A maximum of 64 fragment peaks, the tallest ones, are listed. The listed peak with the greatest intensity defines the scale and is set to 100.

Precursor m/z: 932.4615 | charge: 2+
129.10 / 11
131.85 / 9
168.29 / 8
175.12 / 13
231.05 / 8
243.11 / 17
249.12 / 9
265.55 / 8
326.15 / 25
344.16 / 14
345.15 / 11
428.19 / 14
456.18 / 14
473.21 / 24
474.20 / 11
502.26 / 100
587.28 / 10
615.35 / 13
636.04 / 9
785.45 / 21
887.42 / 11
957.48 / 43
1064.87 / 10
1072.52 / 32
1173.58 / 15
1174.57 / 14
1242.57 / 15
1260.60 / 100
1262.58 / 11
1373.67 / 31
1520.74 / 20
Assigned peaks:
y1: 175.12
b3: 243.11
int(TF): 249.12
b4-H2O: 326.15
b4: 344.16
b5-H2O: 473.21
b5-NH3: 474.20
y4: 502.26
y11^2: 587.28
y5: 615.35
y7: 785.45
y9: 957.48
y10: 1072.52
y11: 1173.58
y12: 1260.60
y13: 1373.67
y14: 1520.74
Suggested sequence: NGATFISTN[Deamidated]GDVAIPTER [near certain]
Modifications: deamidation on N9
Elemental formula: C79H126N22O30
Calculated monoisotopic mass: 1862.9010 Da
Bond coverage: 11 of 17
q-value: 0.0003
Residues the ladder does not order: N1-A3, G10-D11, V12-A13, P15-E17

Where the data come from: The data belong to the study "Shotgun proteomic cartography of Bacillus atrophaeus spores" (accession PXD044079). The sample under study is from Bacillus atrophaeus ATCC 9372. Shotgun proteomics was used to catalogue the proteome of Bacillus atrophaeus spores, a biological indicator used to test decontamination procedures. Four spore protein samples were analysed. Sample conditions: strain: ATCC 9372; material: spores; extract: SDS-PAGE single band, trypsin digest. Proteolysis was carried out with trypsin. Instrument: Q Exactive HF.